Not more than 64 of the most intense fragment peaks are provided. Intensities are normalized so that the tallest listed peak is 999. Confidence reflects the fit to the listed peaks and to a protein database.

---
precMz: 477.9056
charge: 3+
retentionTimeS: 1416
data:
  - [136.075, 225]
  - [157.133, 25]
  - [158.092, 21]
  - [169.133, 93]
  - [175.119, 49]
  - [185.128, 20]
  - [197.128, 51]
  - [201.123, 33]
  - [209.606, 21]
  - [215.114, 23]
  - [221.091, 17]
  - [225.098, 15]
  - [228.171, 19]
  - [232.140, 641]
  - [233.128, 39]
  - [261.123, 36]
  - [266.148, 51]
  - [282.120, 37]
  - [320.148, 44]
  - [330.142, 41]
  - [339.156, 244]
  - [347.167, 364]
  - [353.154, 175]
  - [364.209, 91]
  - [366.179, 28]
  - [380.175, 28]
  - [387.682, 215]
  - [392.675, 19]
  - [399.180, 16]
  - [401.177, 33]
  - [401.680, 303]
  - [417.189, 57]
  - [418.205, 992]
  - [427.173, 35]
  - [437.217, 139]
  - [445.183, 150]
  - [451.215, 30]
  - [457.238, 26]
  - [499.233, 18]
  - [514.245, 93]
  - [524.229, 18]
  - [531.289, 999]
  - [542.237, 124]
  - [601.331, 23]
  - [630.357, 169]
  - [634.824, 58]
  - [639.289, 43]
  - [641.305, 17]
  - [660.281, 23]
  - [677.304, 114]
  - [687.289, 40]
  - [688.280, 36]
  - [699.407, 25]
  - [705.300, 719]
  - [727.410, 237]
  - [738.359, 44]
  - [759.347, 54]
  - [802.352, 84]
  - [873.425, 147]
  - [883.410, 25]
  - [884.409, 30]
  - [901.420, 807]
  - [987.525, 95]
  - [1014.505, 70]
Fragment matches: 175.119 [y(1) +R]; 232.140 [y(2) +G]; 347.167 [y(3) +N(+0.98)]; 418.205 [y(4) +A]; 209.606 [y(4)++]; 531.289 [y(5) +I]; 266.148 [y(5)++]; 630.357 [y(6) +V]; 727.410 [y(7) +P]; 364.209 [y(7)++]; 987.525 [y(9) +PY]; 634.824 [y(12)++ +GSH]; 221.091 [b(2) +YG]; 445.183 [b(4) +SH]; 542.237 [b(5) +P]; 705.300 [b(6) +Y]; 353.154 [b(6)++]; 802.352 [b(7) +P]; 401.680 [b(7)++]; 901.420 [b(8) +V]; 451.215 [b(8)++]; 1014.505 [b(9) +I]; 158.092 [y(1)-NH3]; 215.114 [y(2)-NH3]; 330.142 [y(3)-NH3]; 401.177 [y(4)-NH3]; 427.173 [b(4)-H2O]; 524.229 [b(5)-H2O]; 687.289 [b(6)-H2O]; 392.675 [b(7)-H2O++]; 883.410 [b(8)-H2O]; 417.189 [a(4)]; 514.245 [a(5)]; 677.304 [a(6)]; 873.425 [a(8)]; 157.133 [internal IA-CO]; 169.133 [internal PV-CO]; 185.128 [internal IA]; 197.128 [internal PV]; 225.098 [internal SH]; 233.128 [internal PY-CO]; 261.123 [internal PY]; 282.120 [internal GSH]; 136.075 [Y immonium]
Rank 1: YGSHPYPVIAN(+0.98)GR [99%]
Modified residues: deamidation on N11
Formula: C65H94N18O19
Theoretical neutral mass: 1430.6943 Da
Precursor mass error: +0.5 ppm
Explained intensity: 87%
Bonds covered: 11 of 12
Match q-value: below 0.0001
Species: Ferrimicrobium acidiphilum
Neutral mass: 1430.695 Da

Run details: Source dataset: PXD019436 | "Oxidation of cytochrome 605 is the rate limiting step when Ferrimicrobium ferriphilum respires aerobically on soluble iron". The biological material was derived from Ferrimicrobium acidiphilum DSM 19497. Sample conditions: strain: DSM 19497; material: cells. The peptides come from proteins digested with trypsin. The measurements used Orbitrap Fusion as the mass spectrometer and HCD for fragmentation.